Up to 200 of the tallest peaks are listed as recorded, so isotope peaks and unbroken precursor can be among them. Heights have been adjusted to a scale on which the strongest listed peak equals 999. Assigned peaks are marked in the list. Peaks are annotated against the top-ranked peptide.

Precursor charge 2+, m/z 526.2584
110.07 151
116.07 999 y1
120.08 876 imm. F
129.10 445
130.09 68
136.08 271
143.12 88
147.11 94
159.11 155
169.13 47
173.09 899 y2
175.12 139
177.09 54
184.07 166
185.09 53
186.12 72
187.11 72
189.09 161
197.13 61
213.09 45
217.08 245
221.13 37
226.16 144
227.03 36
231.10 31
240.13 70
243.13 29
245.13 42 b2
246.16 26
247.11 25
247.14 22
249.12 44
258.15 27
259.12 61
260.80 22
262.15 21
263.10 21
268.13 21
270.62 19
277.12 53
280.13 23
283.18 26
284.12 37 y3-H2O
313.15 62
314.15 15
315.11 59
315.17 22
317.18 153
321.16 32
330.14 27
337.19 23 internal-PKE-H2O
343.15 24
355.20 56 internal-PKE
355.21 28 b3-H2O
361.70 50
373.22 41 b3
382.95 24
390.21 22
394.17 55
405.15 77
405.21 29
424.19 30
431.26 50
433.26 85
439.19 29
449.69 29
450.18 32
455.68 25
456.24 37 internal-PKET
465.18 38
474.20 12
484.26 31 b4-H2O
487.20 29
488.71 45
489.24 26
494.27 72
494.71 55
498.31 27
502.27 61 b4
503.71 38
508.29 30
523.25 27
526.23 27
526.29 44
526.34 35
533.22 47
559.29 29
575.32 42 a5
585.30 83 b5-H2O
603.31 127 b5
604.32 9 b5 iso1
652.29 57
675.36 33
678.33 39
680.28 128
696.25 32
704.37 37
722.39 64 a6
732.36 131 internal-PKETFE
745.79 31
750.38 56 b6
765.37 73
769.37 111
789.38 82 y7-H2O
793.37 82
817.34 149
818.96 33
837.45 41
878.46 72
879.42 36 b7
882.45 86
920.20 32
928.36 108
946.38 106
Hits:
1) FPKETFEGP (confidence 99%)
Chemical formula: C50H70N10O15 | Theoretical neutral mass: 1050.5022 Da | Mass error: +0.0 ppm | Share of listed intensity explained: 39% | Bond coverage: 7 of 8 | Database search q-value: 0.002 | From protein: Probable ATP-dependent RNA helicase DHX40 (DHX40, Q8IX18) | Protein's organism: Homo sapiens | Neutral mass: 1050.502 Da

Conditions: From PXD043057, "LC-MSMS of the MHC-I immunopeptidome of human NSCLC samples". Organism(s): Homo sapiens. The sample: material: lung tumor tissue; clinical group: non-small cell lung carcinoma; extract: MHC class I immunoprecipitation (W6/32), eluted peptides. Protease treatment was omitted before the peptides were measured. Which instrument? orbitrap.